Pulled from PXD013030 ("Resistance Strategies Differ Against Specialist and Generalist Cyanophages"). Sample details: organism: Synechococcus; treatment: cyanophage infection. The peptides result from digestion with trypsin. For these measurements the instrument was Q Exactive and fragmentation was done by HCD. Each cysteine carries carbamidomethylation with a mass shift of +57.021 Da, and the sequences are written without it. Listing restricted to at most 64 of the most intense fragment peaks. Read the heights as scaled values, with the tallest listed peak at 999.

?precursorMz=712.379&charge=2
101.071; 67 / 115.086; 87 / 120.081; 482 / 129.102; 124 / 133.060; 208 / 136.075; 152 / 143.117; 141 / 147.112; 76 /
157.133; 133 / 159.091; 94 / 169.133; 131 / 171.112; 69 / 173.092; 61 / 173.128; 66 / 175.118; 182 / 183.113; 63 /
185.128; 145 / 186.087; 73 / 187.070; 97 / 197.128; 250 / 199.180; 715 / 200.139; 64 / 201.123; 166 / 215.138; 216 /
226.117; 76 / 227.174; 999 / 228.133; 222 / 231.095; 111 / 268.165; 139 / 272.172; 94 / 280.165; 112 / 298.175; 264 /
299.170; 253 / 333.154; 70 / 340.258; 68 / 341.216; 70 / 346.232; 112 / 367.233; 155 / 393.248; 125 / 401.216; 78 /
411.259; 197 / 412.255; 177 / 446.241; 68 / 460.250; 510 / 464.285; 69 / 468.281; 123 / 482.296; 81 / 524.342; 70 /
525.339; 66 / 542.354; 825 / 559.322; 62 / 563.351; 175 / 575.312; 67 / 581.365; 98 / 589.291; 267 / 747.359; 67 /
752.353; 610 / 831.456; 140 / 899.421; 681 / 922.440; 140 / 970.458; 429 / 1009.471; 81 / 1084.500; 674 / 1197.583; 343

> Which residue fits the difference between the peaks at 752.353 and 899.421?
The gap comes to 147.068. The residue that fits is phenylalanine (F), residue mass 147.068.

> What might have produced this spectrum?
ILINAFYEPSTR, 0.99

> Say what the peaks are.
imm. F 120.081, imm. Y 136.075, y1 175.118, internal NA 186.087, a2 199.180, internal IN-28 200.139, b2 227.174, internal IN 228.133, internal INA 299.170, internal NAF 333.154, b3 340.258, internal LIN 341.216, internal LINA 412.255, internal INAF 446.241, y4 460.250, b5 525.339, y5 589.291, y6 752.353, y7 899.421, y8 970.458, y9 1084.500, y10 1197.583

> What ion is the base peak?
The identity of the m/z 227.174 peak is b2: the first 2 residues (IL), charge 1+.